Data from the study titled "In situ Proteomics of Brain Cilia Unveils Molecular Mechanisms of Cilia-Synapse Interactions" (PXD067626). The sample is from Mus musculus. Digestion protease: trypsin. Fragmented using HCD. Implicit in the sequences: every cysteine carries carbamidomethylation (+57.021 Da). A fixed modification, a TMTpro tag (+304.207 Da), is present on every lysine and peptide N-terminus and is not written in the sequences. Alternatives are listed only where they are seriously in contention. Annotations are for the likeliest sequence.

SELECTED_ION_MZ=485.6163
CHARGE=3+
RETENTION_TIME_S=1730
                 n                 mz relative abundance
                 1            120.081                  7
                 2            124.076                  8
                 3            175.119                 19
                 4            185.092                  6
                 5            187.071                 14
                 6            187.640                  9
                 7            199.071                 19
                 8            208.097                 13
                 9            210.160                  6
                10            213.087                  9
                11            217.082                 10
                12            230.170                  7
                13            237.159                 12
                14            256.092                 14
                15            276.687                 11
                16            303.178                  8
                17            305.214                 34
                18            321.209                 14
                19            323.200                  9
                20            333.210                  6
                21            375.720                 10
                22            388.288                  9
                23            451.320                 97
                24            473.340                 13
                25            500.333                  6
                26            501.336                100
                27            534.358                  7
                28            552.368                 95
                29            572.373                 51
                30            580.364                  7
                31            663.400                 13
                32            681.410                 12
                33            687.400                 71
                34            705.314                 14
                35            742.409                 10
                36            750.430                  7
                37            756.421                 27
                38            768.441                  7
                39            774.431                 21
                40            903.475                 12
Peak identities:
ion	m/z
y1	451.320
y2	552.368
y2^2	276.687
y3	681.410
y4	768.441
b2	501.336
b3	572.373
b4	687.400
b5	774.431
b6	903.475
y2-18	534.358
y3-18	663.400
y4-18	750.430
y4-18^2	375.720
b5-18	756.421
a2	473.340
int(AD)	187.071
int(SE-18)	199.071
int(SE)	217.082
whole tag	305.214
Peptide: PVADSETK
How sure: 99%
Other contenders: none
Modifications: only the fixed ones
Elemental formula: C51[13C]14H109N11[15N]4O21
Precursor error: -0.2 ppm
Taxon: Mus musculus
Neutral mass: 1453.827 Da
Order not fixed by the main ion series: P1-V2